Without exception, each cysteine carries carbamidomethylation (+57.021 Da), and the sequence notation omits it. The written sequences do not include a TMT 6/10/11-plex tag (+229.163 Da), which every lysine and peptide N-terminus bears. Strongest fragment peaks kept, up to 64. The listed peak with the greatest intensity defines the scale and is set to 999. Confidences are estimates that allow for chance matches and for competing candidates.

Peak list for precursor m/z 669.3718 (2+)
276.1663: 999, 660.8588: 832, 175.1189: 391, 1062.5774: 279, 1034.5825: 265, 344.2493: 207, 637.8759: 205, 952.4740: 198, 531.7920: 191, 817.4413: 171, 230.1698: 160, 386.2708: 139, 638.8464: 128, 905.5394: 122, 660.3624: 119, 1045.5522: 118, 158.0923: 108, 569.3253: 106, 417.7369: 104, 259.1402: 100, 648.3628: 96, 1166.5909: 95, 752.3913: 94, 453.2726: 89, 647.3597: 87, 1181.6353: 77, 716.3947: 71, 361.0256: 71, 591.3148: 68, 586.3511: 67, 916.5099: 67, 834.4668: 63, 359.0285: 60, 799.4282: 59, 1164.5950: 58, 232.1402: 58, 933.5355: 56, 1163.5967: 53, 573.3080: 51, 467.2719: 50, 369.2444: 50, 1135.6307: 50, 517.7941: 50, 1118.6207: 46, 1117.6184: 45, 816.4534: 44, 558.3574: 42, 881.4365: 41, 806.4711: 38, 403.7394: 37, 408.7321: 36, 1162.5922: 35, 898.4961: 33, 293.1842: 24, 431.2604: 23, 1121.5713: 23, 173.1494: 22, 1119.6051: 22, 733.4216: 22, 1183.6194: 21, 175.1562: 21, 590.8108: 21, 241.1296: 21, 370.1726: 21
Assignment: RAEFTVETR (confidence 99%)
Calculated mass: 1336.7302 Da
Error: -0.9 ppm
Share of listed intensity explained: 72%
Source protein: Filamin-A (FLNA, P21333)
Taxon: Homo sapiens
Neutral mass: 1336.729 Da
Order taken from the database: none
Fragment annotation: {"y1": 175.1189, "y2": 276.1663, "y6": 752.3913, "y7": 881.4365, "y8": 952.4740, "b1": 386.2708, "b3": 586.3511, "b4": 733.4216, "b5": 834.4668, "b5^2": 417.7369, "b6": 933.5355, "b6^2": 467.2719, "b7": 1062.5774, "b7^2": 531.7920, "y1-NH3": 158.0923, "y2-NH3": 259.1402, "b3-NH3": 569.3253, "b4-NH3": 716.3947, "b5-H2O": 816.4534, "b5-NH3": 817.4413, "b5-H2O^2": 408.7321, "b6-NH3": 916.5099, "b7-NH3": 1045.5522, "b8-H2O^2": 573.3080, "a3": 558.3574, "a5": 806.4711, "a6": 905.5394, "a7": 1034.5825, "prec-H2O^2": 660.3624, "prec-NH3^2": 660.8588, "intact tag": 230.1698}

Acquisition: Species of origin: Homo sapiens. Cleavage enzyme: trypsin. For these measurements the instrument was Q Exactive and fragmentation was done by HCD.